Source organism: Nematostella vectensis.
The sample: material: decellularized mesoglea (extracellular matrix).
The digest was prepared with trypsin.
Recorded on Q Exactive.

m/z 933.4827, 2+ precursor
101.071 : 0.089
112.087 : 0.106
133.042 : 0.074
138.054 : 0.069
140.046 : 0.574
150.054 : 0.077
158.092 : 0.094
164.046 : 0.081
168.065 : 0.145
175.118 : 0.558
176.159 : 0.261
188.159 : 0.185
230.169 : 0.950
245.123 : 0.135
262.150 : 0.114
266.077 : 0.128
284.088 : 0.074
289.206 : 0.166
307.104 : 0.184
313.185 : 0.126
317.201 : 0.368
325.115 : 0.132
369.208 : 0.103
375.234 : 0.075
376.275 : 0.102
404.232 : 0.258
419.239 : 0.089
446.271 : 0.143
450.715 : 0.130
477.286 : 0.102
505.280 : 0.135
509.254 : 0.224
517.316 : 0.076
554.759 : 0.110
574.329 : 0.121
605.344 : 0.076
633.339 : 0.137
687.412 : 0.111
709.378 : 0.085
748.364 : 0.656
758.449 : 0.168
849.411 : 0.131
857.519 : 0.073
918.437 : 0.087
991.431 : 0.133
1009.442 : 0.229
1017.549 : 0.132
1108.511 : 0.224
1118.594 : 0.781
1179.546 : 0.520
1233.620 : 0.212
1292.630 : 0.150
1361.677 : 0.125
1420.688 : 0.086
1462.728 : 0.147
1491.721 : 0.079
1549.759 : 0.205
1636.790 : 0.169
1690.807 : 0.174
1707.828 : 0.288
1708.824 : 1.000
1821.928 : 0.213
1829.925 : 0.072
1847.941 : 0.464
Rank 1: (+229.16)-SSTQDTC(+57.02)VALQALSR
Conf.: 99%
PTMs: a TMT 6/10/11-plex tag on the N-terminus and carbamidomethylation on C7; Chemical formula: C73[13C]4H133N22[15N]O28S; Error: -0.4 ppm; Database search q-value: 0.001; Protein match: Alpha-macroglobulin receptor-binding domain-containing protein (NEMVEDRAFT_v1g11150, A7SSB9); Residues: 342-356; Observed mass: 1864.951 Da; Residues the ladder does not order: none
Ion assignments: tag ion at 230.169 | y10 at 1118.594 | b5 at 748.364 | y1 at 175.118 | b9 at 1179.546 | b1 at 317.201 | b2 at 404.232 | b7 at 1009.442 | b8 at 1108.511 | y11 at 1233.620 | y14 at 1549.759 | y7 at 758.449 | a1 at 289.206 | b10 at 1292.630 | y13 at 1462.728 | y4 at 446.271 | b4 at 633.339 | y2-NH3 at 245.123 | b3 at 505.280 | b7-H2O at 991.431 | y9 at 1017.549 | b6 at 849.411 | int. ALQ at 313.185 | y12 at 1361.677 | y5 at 574.329 | y2 at 262.150 | y6 at 687.412 | imm R-NH3 at 112.087 | a3 at 477.286 | y1-NH3 at 158.092 | imm Q at 101.071 | b11 at 1420.688 | b12 at 1491.721 | a4 at 605.344 | y3 at 375.234 | imm C(cam) at 133.042 | y8 at 857.519